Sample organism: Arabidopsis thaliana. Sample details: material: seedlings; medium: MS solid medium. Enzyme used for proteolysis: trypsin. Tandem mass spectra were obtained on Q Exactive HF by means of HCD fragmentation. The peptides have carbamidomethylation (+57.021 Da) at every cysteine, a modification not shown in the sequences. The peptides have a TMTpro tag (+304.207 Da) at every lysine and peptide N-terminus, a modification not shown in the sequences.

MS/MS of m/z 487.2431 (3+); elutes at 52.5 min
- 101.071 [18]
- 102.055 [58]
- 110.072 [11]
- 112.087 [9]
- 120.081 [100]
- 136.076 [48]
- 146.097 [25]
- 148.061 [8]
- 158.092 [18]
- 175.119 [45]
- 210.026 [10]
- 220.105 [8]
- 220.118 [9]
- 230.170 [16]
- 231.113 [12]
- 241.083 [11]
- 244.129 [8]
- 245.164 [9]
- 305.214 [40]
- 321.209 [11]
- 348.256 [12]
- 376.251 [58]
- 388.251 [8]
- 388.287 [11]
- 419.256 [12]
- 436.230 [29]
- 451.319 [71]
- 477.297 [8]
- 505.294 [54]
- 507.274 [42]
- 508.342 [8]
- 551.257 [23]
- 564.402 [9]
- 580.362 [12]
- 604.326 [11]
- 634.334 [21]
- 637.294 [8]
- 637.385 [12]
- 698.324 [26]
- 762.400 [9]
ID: AEEQFDNFR
Estimated probability: 99%
Modifications: only the fixed ones | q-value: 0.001 | Stretches of unproven order: N7-F8
Fragment matches: 101.07 Q immonium, 102.06 E immonium, 112.09 R-NH3 immonium, 120.08 F immonium, 158.09 y1-NH3+, 175.12 y1+, 305.21 tag ion, 348.26 a1+, 376.25 b1+, 436.23 y3+, 477.30 a2+, 505.29 b2+, 551.26 y4+, 634.33 b3+, 698.32 y5+, 762.40 b4+